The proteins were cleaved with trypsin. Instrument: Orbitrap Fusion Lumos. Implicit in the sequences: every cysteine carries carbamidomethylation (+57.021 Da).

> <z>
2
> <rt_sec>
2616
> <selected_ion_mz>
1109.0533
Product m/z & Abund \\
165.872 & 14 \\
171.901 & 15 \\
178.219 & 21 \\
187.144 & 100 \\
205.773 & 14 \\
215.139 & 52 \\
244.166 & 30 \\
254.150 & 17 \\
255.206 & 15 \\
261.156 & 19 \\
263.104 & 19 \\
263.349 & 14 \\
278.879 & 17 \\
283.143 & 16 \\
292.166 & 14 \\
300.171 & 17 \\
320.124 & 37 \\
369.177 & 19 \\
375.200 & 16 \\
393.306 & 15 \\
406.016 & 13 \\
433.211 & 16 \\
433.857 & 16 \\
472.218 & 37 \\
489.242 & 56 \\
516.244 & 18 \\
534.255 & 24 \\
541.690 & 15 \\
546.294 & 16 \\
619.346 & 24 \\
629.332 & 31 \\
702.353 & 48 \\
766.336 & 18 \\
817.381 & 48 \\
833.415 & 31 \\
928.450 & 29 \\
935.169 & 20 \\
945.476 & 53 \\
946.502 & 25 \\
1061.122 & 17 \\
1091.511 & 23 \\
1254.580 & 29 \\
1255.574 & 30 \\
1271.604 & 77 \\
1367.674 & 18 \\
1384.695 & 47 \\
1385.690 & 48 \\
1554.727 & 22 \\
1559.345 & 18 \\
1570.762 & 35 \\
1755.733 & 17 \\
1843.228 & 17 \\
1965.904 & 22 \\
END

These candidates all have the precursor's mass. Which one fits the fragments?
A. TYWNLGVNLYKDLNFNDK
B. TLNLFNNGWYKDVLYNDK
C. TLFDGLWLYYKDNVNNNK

Choice C, TLFDGLWLYYKDNVNNNK.

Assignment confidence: 99%
Fragment matches: [(187.144, "a(2)"), (215.139, "b(2)"), (261.156, "y(2)"), (263.104, "int FD"), (292.166, "int YK"), (300.171, "int LW"), (320.124, "int FDG"), (375.200, "y(3)"), (433.211, "int LFDG"), (472.218, "y(4)-NH3"), (489.242, "y(4)"), (516.244, "b(5)-H2O"), (534.255, "b(5)"), (629.332, "b(6)-H2O"), (702.353, "y(6)"), (817.381, "y(7)"), (833.415, "b(7)"), (928.450, "y(15)^2"), (945.476, "y(8)"), (946.502, "b(8)"), (1091.511, "y(9)-NH3"), (1254.580, "y(10)-NH3"), (1255.574, "y(10)-NH3+i"), (1271.604, "y(10)"), (1367.674, "y(11)-NH3"), (1384.695, "y(11)"), (1385.690, "y(11)+i"), (1570.762, "y(12)")]